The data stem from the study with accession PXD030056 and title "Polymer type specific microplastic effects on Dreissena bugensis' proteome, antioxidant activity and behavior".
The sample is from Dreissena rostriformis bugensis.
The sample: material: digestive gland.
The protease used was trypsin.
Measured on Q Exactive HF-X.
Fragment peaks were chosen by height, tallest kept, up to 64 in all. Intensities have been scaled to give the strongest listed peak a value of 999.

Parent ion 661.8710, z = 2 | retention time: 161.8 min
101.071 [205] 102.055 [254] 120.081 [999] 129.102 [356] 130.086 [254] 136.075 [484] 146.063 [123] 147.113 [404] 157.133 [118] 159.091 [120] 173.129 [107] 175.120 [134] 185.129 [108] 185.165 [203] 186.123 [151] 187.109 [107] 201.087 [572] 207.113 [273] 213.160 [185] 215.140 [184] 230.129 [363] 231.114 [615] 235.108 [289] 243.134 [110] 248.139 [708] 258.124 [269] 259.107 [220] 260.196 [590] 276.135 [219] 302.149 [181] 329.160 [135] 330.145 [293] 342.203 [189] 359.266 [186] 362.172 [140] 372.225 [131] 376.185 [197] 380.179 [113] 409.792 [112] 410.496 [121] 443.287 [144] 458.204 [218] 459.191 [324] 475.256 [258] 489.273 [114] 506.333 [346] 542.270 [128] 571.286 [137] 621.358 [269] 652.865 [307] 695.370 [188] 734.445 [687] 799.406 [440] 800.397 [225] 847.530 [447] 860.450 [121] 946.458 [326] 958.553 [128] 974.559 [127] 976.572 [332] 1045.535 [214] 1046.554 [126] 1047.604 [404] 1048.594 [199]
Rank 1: QFAEILDFVLK - very strong
Molecular formula: C64H99N13O17; Precursor error: -0.6 ppm; Matched intensity: 71%; Cleavages seen: 9 of 10; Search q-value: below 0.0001; Protein: CYRIA/CYRIB Rac1 binding domain-containing protein (DPMN_083434, A0A9D3Y9B9); Order not shown by the fragments: Q1-F2
Fragment assignments:
101.071: a1
102.055: immonium E
120.081: immonium F
129.102: y1-H2O
130.086: y1-NH3
147.113: y1
185.165: int. VL-CO
201.087: int. AE
213.160: int. VL
215.140: int. EI-CO
243.134: int. EI
248.139: a2
258.124: b2-H2O
259.107: b2-NH3
260.196: y2
276.135: b2
329.160: b3-H2O
330.145: b3-NH3
342.203: int. ILD
359.266: y3
362.172: int. DFV
376.185: int. LDF
458.204: b4-H2O
459.191: b4-NH3
475.256: int. LDFV
489.273: int. ILDF
506.333: y4
571.286: b5-H2O
621.358: y5
652.865: prec-H2O 2+
734.445: y6
799.406: b7-H2O
847.530: y7
946.458: b8-H2O
958.553: y8-H2O
976.572: y8
1045.535: b9-H2O
1047.604: y9